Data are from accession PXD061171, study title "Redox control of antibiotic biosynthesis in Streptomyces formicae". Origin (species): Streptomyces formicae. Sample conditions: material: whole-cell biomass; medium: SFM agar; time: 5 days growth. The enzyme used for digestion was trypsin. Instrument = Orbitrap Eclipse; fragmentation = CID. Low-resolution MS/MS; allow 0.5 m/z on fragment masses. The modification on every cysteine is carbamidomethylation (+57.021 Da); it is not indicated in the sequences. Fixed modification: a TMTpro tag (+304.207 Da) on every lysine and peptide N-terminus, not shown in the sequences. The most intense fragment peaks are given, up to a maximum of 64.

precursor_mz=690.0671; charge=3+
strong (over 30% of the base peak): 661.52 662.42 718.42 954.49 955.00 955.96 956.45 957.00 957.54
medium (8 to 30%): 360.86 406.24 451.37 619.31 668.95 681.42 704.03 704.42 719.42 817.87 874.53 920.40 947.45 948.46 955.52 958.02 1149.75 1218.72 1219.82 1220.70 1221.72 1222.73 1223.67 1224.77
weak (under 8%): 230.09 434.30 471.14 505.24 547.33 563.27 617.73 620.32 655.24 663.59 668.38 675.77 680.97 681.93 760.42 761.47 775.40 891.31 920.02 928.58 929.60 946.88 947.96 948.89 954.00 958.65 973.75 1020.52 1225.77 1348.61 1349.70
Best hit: EIDLTTANADKLR - 65%
Matched peaks:
360.86	y3++ +KLR
1020.52	y6 +NAD
704.03	y10++
817.87	y12++ +ID
434.30	b1 +E
547.33	b2 +I
775.40	b4 +DL
1348.61	b10
891.31	b11++ +K
947.45	b12++ +L
406.24	a1
1349.70	b10 M+1